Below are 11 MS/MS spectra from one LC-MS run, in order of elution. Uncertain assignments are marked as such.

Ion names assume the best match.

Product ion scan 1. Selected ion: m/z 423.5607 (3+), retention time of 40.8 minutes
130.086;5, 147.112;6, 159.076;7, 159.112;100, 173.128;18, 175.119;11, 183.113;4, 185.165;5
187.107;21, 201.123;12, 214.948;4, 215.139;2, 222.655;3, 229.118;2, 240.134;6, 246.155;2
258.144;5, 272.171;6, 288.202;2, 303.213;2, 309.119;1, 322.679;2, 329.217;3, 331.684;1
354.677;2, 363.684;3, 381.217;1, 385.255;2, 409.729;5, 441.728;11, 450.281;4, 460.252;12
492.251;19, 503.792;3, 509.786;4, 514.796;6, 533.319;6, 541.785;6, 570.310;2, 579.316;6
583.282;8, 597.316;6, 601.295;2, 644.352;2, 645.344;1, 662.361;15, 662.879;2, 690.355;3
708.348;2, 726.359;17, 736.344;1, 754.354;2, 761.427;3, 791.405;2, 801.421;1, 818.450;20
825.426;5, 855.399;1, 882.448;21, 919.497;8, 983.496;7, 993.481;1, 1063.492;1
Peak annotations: y1 = 147.112; y6 = 662.361; y6^2 = 331.684; y7 = 761.427; y7^2 = 381.217; y8 = 818.450; y8^2 = 409.729; y9 = 919.497; y9^2 = 460.252; y1-17 = 130.086; y3-18 = 329.217; y6-18 = 644.352; y6-17 = 645.344; y6-18^2 = 322.679; y8-17 = 801.421
Likeliest peptide: MNTTGVDLSISK selected as M+3
Assignment confidence: 45%
Not ruled out: another sequence or form, probability 55%
Precursor neutral mass: 1267.660 Da (M+3 peak)

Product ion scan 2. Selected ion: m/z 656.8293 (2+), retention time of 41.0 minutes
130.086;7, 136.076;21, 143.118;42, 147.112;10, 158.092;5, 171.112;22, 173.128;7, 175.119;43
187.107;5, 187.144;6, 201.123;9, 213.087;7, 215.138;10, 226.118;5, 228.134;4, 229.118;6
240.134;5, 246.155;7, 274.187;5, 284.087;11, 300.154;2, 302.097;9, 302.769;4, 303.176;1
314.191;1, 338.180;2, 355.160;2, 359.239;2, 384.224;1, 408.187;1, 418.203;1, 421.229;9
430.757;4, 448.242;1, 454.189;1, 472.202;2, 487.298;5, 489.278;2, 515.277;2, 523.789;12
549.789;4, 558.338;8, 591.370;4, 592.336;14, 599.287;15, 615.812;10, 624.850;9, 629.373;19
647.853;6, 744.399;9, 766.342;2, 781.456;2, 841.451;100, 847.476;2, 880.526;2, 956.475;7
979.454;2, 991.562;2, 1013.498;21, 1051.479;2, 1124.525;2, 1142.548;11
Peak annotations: y1 = 175.119; y2 = 246.155; y3 = 359.239; y4 = 487.298; y5 = 558.338; y6 = 629.373; y7 = 744.399; y8 = 841.451; y8^2 = 421.229; y9 = 956.475; y10 = 1013.498; y11 = 1142.548; b2 = 171.112; b3 = 300.154; b5 = 472.202; y1-17 = 158.092; y11-18 = 1124.525; b5-18 = 454.189; a2 = 143.118; internal DP = 213.087; internal EGD-18 = 284.087; internal EGD = 302.097; internal PN[Deamidated]AA = 355.160; internal AAQL = 384.224
Likeliest peptide: GLEGDPN[Deamidated]AAQLAR
Assignment confidence: 99%
Formula: C54H89N17O21; Precursor neutral mass: 1311.644 Da

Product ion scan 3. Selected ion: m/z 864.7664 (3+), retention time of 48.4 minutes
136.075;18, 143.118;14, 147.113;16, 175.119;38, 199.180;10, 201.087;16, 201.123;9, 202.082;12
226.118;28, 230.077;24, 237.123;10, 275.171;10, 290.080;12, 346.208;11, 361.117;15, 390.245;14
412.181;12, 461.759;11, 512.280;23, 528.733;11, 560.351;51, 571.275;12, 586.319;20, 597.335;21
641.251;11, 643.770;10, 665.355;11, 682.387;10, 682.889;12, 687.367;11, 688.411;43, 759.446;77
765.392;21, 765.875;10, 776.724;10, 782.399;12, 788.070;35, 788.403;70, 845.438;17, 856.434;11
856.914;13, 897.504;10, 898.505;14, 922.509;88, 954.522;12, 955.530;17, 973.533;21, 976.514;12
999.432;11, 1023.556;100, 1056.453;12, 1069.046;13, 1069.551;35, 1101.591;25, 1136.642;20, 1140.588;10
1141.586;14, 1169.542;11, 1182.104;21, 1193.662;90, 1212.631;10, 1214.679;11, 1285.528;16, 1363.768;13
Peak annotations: y1 = 175.119; y3 = 390.245; y5 = 560.351; y6 = 688.411; y7 = 759.446; y8 = 922.509; y8^2 = 461.759; y9 = 1023.556; y9^2 = 512.280; y10 = 1136.642; y11 = 1193.662; y11^2 = 597.335; y13 = 1363.768; y13^2 = 682.387; y20^2 = 1069.046; y22^3 = 788.070; b2 = 230.077; b6 = 641.251; b12 = 1285.528; a2 = 202.082; internal LS = 201.123; internal PQ = 226.118; internal PQGE = 412.181; imm Y = 136.075; y13^2 13C = 682.889; y22^3 13C = 788.403; y20^2 13C = 1069.551
Likeliest peptide: NDPQGEKNTEDGIGLTYAQGLSKR selected as M+1
Assignment confidence: 95%
Formula: C108H175N33O41; Precursor neutral mass: 2591.277 Da (M+1 peak)

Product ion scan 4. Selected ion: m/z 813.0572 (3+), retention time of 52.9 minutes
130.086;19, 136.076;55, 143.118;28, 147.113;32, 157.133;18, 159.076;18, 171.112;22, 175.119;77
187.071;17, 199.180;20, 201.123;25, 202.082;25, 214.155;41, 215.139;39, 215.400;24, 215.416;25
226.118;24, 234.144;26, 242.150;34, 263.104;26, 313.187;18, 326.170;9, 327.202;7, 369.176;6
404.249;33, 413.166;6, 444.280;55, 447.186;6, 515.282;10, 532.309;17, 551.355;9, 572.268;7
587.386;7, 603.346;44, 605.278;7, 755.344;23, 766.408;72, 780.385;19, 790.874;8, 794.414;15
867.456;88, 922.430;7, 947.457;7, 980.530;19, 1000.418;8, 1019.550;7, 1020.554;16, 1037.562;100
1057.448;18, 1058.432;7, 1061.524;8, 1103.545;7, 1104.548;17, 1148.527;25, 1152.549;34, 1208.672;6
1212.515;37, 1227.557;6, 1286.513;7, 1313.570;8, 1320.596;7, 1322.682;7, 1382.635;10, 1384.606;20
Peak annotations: y1 = 147.113; y2 = 234.144; y4 = 404.249; y5 = 532.309; y6 = 603.346; y7 = 766.408; y8 = 867.456; y9 = 980.530; y10 = 1037.562; y13 = 1322.682; b12 = 1286.513; y1-17 = 130.086; y5-17 = 515.282; y10-18 = 1019.550; y22-18^2 = 1152.549; a2 = 202.082; internal GI-28 = 143.118; internal GE-28 = 159.076; internal GI = 171.112; internal GE = 187.071; internal LS = 201.123; internal LT = 215.139; internal PQ = 226.118; imm Y = 136.076; y10-18 13C = 1020.554
Likeliest peptide: NDPQGEKN[Deamidated]TEDGIGLTYAQGLSK selected as M+1
Assignment confidence: 70%
Not ruled out: NDPQ[Deamidated]GEKNTEDGIGLTYAQGLSK selected as M+1, probability 20%
Precursor neutral mass: 2436.150 Da (M+1 peak)

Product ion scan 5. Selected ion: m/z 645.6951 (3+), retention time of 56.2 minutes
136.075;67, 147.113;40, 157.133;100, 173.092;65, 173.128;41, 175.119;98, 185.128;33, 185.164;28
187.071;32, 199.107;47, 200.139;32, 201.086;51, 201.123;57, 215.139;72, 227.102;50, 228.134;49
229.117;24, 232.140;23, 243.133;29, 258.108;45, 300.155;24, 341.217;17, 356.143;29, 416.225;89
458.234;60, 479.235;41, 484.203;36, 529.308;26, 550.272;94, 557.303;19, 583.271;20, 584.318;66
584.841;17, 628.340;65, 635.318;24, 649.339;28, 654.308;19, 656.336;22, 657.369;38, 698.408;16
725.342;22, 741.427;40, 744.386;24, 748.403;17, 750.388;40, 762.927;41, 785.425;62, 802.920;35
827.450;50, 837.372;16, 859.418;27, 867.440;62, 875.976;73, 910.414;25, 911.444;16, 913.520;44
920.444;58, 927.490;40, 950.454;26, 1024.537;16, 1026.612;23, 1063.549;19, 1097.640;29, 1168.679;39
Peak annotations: no assignments
Likeliest peptide: not identified
Precursor neutral mass: 1934.063 Da

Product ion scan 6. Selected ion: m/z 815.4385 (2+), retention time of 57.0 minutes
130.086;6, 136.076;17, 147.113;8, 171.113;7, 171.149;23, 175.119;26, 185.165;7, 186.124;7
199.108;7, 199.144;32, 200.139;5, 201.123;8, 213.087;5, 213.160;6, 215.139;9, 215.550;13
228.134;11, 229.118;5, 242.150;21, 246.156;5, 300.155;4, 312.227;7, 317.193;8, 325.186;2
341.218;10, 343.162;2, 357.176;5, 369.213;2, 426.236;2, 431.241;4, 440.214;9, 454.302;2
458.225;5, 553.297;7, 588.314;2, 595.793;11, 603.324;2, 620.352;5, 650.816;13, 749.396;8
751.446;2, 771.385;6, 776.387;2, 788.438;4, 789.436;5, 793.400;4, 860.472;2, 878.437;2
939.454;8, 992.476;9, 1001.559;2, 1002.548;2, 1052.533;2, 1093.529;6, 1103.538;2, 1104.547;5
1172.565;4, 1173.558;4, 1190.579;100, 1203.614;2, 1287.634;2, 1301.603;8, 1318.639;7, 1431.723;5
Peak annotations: y1 = 175.119; y2 = 246.156; y3 = 317.193; y5 = 620.352; y6 = 749.396; y7 = 878.437; y8 = 992.476; y9 = 1093.529; y10 = 1190.579; y10^2 = 595.793; y11 = 1318.639; y12 = 1431.723; b2 = 199.144; b3 = 312.227; y5-17 = 603.324; y10-18 = 1172.565; y10-17 = 1173.558; y11-17 = 1301.603; y11-18^2 = 650.816; a2 = 171.149; internal PT-28 = 171.113; internal VI-28 = 185.165; internal PT = 199.108; internal VI = 213.160; internal IQ = 242.150; internal VIQ = 341.218
Likeliest peptide: VVIQPTNEEW[Trp->Kynurenin]IAAR
Assignment confidence: 90%
Formula: C72H116N20O23; Precursor neutral mass: 1628.862 Da

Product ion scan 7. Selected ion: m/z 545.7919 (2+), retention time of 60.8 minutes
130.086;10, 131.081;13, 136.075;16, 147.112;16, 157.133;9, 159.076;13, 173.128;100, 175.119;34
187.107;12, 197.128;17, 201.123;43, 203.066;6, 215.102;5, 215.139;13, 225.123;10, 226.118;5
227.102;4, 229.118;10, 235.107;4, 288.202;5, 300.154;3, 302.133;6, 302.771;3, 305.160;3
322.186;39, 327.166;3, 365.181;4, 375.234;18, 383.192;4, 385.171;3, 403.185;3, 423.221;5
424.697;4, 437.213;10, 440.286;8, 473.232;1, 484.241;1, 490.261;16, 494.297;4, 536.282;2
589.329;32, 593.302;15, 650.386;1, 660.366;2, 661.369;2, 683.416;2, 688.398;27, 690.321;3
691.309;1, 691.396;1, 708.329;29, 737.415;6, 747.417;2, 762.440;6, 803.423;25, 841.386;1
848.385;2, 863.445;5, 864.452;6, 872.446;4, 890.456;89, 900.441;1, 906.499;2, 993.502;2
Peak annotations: y1 = 175.119; y2 = 288.202; y3 = 375.234; y4 = 490.261; y5 = 589.329; y6 = 688.398; y7 = 803.423; y8 = 890.456; b2 = 201.123; b4 = 403.185; y4-17 = 473.232; y8-18 = 872.446; b4-18 = 385.171; b5-18 = 484.241; a2 = 173.128; internal DV-28 = 187.107; internal SD = 203.066; internal DV = 215.102; internal SDV = 302.133
Likeliest peptide: SLSDVVN[Deamidated]SIR
Assignment confidence: 99%
Formula: C45H79N13O18; Precursor neutral mass: 1089.569 Da

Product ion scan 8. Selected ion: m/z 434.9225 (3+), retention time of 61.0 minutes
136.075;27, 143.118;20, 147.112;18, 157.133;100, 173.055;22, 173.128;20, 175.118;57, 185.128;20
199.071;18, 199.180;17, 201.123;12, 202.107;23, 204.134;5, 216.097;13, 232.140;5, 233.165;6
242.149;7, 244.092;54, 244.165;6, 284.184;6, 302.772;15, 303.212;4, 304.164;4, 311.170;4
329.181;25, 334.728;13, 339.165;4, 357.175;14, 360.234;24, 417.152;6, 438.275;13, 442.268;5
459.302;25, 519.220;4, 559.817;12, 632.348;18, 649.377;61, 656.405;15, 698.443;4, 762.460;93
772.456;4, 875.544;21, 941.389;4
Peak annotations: y1 = 175.118; y2 = 303.212; y3 = 360.234; y4 = 459.302; y5 = 649.377; y6 = 762.460; y7 = 875.544; y7^2 = 438.275; y10^2 = 559.817; b2 = 185.128; b4 = 357.175; y5-17 = 632.348; b4-18 = 339.165; a2 = 157.133; a4 = 329.181; internal DG = 173.055; internal GAI = 242.149; internal DGA = 244.092; internal LW[Trp->Kynurenin] = 304.164
Likeliest peptide: ALDGAILW[Trp->Kynurenin]VGKR
Assignment confidence: 90%
Formula: C59H99N17O16; Precursor neutral mass: 1301.746 Da

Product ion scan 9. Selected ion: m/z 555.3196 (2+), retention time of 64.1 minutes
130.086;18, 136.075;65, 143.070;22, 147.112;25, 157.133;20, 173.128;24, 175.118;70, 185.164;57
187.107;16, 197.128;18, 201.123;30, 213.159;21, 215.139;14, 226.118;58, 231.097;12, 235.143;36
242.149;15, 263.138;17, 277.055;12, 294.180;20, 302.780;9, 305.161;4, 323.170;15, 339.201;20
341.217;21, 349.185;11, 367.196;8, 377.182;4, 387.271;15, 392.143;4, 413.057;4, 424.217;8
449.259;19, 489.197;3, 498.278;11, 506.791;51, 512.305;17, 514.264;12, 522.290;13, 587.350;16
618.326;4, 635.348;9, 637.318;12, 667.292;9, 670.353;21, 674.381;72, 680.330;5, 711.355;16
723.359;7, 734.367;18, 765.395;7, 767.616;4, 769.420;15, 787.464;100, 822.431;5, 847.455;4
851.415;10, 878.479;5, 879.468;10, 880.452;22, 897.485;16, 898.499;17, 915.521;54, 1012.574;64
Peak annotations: y1 = 175.118; y3 = 387.271; y5 = 587.350; y5^2 = 294.180; y6 = 674.381; y7 = 787.464; y8 = 915.521; y9 = 1012.574; y9^2 = 506.791; b3 = 323.170; b7 = 723.359; b8 = 822.431; y8-17 = 898.499; y8-18^2 = 449.259; y9-17^2 = 498.278; b3-18 = 305.161; internal IS-28 = 173.128; internal VL-28 = 185.164; internal IS = 201.123; internal VL = 213.159; internal PQ = 226.118; internal QI = 242.149; internal PQI = 339.201
Likeliest peptide: PPQISAEVLR
Assignment confidence: 99%
Formula: C49H84N14O15; Precursor neutral mass: 1108.625 Da

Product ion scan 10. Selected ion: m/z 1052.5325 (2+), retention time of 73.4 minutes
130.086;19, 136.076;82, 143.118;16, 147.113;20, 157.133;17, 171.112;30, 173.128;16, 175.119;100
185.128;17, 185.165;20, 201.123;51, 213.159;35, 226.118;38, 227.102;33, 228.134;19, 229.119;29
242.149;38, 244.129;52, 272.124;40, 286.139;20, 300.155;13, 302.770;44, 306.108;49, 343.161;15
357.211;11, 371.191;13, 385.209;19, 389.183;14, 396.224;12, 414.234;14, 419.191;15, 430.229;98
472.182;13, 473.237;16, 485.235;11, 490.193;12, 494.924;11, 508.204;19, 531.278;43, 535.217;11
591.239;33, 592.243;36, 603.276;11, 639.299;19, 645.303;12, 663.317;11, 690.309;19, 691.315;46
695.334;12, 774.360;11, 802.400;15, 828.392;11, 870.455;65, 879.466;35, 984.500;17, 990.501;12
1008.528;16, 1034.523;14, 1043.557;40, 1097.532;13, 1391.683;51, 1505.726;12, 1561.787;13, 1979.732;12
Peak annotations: y1 = 147.113; y4 = 430.229; y5 = 531.278; y8 = 870.455; y9 = 984.500; y12 = 1391.683; y13 = 1505.726; b2 = 185.128; b3 = 242.149; y1-17 = 130.086; b7-17 = 695.334; a2 = 157.133; internal GLE = 300.155; imm Y = 136.076
Likeliest peptide: ALGLENNPYFNPELTPEGK selected as M+1
Assignment confidence: 98%
Formula: C95H143N23O31; Precursor neutral mass: 2103.050 Da (M+1 peak)

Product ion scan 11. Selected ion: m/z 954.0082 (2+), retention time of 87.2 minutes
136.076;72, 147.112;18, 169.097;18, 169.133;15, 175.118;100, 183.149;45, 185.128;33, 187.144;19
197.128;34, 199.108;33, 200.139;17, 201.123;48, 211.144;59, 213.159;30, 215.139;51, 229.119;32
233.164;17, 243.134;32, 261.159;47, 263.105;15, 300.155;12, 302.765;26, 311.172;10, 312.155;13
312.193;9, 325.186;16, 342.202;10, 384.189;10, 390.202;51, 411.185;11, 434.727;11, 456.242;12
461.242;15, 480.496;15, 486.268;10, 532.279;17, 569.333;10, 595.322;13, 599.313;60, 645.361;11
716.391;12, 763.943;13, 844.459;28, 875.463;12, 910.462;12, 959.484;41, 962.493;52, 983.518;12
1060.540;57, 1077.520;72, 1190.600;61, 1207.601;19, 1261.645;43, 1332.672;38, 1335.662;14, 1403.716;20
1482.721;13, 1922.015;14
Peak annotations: y1 = 175.118; y5 = 461.242; y6 = 532.279; y10 = 844.459; y11 = 959.484; y12 = 1060.540; y13 = 1207.601; y14 = 1335.662; y15 = 1482.721; b2 = 215.139; b3 = 312.193; y13-17 = 1190.600; b2-18 = 197.128; a2 = 187.144; internal PIFQ = 486.268
Likeliest peptide: TLPIFQFTN[Deamidated]AAAVATGAGR
Assignment confidence: 99%
Formula: C86H135N23O26; Precursor neutral mass: 1906.002 Da

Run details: The digest was prepared with trypsin. Tandem mass spectra were obtained on Q Exactive.